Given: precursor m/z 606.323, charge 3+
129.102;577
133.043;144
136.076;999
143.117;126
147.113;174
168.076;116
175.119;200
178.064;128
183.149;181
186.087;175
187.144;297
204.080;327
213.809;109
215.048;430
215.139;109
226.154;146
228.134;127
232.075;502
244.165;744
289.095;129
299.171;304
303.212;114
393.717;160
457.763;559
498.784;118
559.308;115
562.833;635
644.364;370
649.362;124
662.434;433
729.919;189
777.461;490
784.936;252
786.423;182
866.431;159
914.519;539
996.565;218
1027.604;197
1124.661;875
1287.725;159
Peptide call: AC[Carbamidomethyl]QGIYPLHDVFIRK [almost certain]
Matched intensity: 67%
From protein: Small ribosomal subunit protein eS1 (DPMN_115966, A0A9D4KNV9)
Location: 200-214
Protein's organism: Dreissena polymorpha
Precursor neutral mass: 1815.947 Da
Residues whose order the peaks leave open: A1-C2, Q3-I5, V11-I13
Fragment assignments: y1-H2O+ (129.102), imm(C(cam)) (133.043), imm(Y) (136.076), y1+ (147.113), internal QG (186.087), a2+ (204.080), b2+ (232.075), internal C[Carbamidomethyl]Q (289.095), internal QGI (299.171), y2+ (303.212), y7++ (457.763), y9++ (562.833), y10++ (644.364), y5+ (662.434), y6+ (777.461), y13-NH3++ (784.936), y7+ (914.519), y8+ (1027.604), y9+ (1124.661), y10+ (1287.725)

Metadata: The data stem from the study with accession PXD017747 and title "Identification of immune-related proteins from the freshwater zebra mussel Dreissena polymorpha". Material from Dreissena polymorpha was analysed. The protease used was trypsin. Measurements were performed with Q Exactive HF as the instrument.